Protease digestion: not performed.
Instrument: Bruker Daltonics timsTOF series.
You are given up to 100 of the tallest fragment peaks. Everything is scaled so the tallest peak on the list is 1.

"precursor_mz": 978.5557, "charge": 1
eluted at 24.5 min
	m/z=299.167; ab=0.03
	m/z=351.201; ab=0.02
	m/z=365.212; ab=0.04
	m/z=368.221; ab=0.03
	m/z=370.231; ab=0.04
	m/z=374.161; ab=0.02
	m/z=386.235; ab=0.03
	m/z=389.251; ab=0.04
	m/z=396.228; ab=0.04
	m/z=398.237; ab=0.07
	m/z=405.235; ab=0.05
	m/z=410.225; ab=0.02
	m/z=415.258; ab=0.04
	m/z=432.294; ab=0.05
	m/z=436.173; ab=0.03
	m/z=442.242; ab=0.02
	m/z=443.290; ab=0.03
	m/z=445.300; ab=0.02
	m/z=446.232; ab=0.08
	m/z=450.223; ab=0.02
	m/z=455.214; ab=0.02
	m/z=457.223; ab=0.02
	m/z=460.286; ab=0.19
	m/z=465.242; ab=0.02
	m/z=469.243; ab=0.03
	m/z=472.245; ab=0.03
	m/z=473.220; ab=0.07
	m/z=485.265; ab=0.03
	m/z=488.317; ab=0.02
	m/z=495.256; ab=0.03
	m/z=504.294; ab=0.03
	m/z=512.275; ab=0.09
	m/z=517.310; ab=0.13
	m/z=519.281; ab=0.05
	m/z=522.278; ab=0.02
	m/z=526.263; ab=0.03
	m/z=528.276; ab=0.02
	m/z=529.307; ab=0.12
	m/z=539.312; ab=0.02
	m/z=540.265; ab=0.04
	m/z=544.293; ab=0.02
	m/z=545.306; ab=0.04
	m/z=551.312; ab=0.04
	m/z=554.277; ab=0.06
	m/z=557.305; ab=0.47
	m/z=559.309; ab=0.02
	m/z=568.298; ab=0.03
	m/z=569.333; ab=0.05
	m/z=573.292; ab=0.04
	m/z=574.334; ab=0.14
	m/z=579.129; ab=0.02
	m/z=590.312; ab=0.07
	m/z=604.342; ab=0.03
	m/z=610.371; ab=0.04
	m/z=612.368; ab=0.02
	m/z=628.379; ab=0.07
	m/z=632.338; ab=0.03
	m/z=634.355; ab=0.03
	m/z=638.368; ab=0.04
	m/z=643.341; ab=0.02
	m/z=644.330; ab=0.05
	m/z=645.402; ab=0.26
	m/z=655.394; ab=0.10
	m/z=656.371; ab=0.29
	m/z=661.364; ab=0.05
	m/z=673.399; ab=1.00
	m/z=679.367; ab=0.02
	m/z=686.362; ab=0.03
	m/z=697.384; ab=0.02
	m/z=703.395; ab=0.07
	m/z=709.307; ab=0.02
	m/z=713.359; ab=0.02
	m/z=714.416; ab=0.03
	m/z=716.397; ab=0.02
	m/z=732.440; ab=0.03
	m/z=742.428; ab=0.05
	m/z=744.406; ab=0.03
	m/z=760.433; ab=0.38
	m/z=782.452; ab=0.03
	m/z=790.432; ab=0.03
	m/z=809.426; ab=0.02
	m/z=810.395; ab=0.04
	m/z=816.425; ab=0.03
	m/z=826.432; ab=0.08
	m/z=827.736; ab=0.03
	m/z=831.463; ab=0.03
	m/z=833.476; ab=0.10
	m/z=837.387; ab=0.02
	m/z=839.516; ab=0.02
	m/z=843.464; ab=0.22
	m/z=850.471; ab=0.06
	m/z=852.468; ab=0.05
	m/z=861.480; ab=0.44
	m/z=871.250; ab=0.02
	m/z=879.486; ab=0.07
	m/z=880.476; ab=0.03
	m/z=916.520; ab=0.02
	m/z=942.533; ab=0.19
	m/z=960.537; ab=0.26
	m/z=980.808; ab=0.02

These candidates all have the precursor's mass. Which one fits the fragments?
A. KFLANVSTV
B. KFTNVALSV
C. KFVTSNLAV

Choice A (KFLANVSTV). Matched b and y ions: 11 for A, 7 for B and 5 for C.

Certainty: 99%
Identified fragments:
internal-LAN	299.167
b3	389.251
internal-LANV	398.237
y4	405.235
a4	432.294
internal-FLAN	446.232
b4	460.286
y5	519.281
b5-NH3	557.305
y6-NH3	573.292
b5	574.334
y6	590.312
a6	645.402
b6-H2O	655.394
b6-NH3	656.371
b6	673.399
y7-NH3	686.362
y7	703.395
a7	732.440
b7-H2O	742.428
b7	760.433
a8	833.476
b8-H2O	843.464
y8	850.471
b8	861.480
precursor-H2O	960.537